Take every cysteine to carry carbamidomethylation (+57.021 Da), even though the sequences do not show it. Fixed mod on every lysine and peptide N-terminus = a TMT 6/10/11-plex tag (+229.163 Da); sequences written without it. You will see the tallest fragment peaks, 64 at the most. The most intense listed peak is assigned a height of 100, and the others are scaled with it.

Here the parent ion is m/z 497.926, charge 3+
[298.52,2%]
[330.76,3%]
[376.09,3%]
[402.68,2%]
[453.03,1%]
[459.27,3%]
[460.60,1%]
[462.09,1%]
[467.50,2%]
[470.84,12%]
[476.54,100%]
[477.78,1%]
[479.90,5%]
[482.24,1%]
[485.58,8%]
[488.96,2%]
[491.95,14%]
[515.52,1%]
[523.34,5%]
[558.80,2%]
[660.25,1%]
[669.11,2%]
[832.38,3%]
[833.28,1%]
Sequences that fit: {"SEAGNGSHM(+15.99)K": "98%"}
Calculated monoisotopic mass: 1490.7553 Da; Share of listed intensity explained: 77%; Bonds covered: 3 of 9; Protein match: Mitochondrial genome maintenance protein MGM101 (MGM101, P32787); Position in protein: 54-63; Species: Saccharomyces cerevisiae; Observed mass: 1490.756 Da; Residues whose order the peaks leave open: S1-S7
Assigned peaks:
[298.52,2%] ?
[330.76,3%] y3 2+
[376.09,3%] y1
[402.68,2%] ?
[453.03,1%] ?
[459.27,3%] ?
[460.60,1%] ?
[462.09,1%] ?
[467.50,2%] ?
[470.84,12%] ?
[476.54,100%] b8-H2O 2+ or b8-NH3 2+
[477.78,1%] ?
[479.90,5%] ?
[482.24,1%] ?
[485.58,8%] b8 2+
[488.96,2%] ?
[491.95,14%] precursor-H2O 3+
[515.52,1%] ?
[523.34,5%] y2
[558.80,2%] ?
[660.25,1%] ?
[669.11,2%] ?
[832.38,3%] b7
[833.28,1%] b7 M+1

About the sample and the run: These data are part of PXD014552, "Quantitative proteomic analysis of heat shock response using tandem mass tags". Origin (species): Saccharomyces cerevisiae. Conditions of this sample: run type: fraction series; method: TMT 2-plex, multinotch SPS-MS3, Orbitrap Fusion; fraction: fraction 14. Expect fragment mass errors of up to 0.5 m/z.